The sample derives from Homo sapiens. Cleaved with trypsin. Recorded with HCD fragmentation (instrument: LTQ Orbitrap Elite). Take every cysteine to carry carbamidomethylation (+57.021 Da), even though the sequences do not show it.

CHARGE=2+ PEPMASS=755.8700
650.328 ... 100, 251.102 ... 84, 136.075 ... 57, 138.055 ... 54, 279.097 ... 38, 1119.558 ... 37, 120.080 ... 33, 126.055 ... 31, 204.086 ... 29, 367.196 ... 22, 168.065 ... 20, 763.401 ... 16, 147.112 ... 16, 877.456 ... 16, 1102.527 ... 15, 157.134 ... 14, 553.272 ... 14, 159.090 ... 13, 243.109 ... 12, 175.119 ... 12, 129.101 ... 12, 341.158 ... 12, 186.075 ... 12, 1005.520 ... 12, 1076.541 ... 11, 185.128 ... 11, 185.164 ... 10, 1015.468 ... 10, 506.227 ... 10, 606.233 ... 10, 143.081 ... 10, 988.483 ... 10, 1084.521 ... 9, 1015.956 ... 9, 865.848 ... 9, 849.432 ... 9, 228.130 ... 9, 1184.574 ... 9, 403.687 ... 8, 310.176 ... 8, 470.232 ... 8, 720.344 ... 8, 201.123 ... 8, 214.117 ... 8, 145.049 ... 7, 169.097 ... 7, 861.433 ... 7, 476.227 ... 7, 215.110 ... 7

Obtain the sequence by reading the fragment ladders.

Precursor at m/z 755.8700 and 2+, hence neutral mass 1509.725 Da.

y-ion series, C-terminus onward, starting at 19.018 (water plus a proton):
y1 147.112: +128.094 = K
y2 310.176: +163.064 = Y
y3 367.196: +57.020 = G
y4 553.272: +186.076 = W
y5 650.328: +97.056 = P
y6 763.401: +113.073 = L/I
y7 877.456: +114.055 = N
y8 1005.520: +128.064 = Q
y9 1119.558: +114.038 = N
Gap from the last y ion to MH+: 391.17 = a stretch of undetermined residues

Stepping through the b ions from the N-terminus, beginning from a proton (1.007):
b2 279.097: +278.090 = a gap that may be D + Y, or F + M, or M + M(+15.99) (this step gives no order)
b4 506.227: +227.130 = a gap that may be A + R, or L/I + N, or Q + V (this step gives no order)

Across the two ladders, b 279.097 to the complement of y 1119.558: 113.09 = L/I

The steps fix [278.090]LNQNLPWGYK, where a mass stands for residues that they leave open. Read L as L or I.

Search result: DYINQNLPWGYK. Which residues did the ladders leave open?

278.090 Da is DY, whose residues add up to 278.090.
The whole peptide comes to 1509.725 Da, against 1509.725 measured.

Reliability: 0.99
Peak annotations:
m/z 147.11: y(1)
m/z 310.18: y(2)
m/z 367.20: y(3)
m/z 553.27: y(4)
m/z 650.33: y(5)
m/z 763.40: y(6)
m/z 877.46: y(7)
m/z 1005.52: y(8)
m/z 1119.56: y(9)
m/z 279.10: b(2)
m/z 506.23: b(4)
m/z 129.10: y(1)-H2O
m/z 988.48: y(8)-NH3
m/z 1102.53: y(9)-NH3
m/z 251.10: a(2)
m/z 243.11: NQ internal
m/z 341.16: PWG internal
m/z 470.23: INQN internal
m/z 136.08: imm Y
m/z 159.09: imm W